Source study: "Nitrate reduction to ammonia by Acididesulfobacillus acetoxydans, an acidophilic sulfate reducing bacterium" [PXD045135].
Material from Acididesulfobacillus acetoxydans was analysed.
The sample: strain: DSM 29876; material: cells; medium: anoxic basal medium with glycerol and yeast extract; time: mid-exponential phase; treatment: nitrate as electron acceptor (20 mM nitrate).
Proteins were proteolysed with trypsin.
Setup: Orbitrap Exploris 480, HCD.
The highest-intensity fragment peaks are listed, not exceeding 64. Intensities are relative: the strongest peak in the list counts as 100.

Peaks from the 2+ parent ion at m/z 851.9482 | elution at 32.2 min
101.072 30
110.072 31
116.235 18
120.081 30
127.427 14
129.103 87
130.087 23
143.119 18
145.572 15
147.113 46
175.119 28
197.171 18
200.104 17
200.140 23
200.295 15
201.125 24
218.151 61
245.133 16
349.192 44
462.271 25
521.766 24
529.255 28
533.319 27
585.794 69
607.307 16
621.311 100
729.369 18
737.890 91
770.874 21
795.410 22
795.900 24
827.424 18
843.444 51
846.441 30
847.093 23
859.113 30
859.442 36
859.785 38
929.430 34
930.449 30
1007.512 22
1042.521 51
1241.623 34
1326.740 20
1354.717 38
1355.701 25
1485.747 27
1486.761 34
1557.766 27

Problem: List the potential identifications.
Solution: LN(deam)GTRADEAIQALMAK
Est. probability: 99%

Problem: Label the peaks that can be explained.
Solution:
147.113: y1
218.151: y2
349.192: y3
462.271: y4
533.319: y5
737.890: y14^2
795.410: y15^2
929.430: b9
1042.521: b10
521.766: b10^2
585.794: b11^2
1241.623: b12
621.311: b12^2
1354.717: b13
1485.747: b14
129.103: y1-H2O
130.087: y1-NH3
200.140: y2-H2O
729.369: y14-NH3^2
201.125: a2
843.444: precursor-NH3^2
200.104: int QA
245.133: int LM
101.072: imm. Q
1486.761: b14 13C

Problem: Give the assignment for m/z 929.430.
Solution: The annotation at m/z 929.430 is b9, which stands for the first 9 residues (LNGTRADEA), charge 1+.

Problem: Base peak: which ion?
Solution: You are looking at b12^2 at m/z 621.311, which corresponds to the first 12 residues (LNGTRADEAIQA), charge 2+.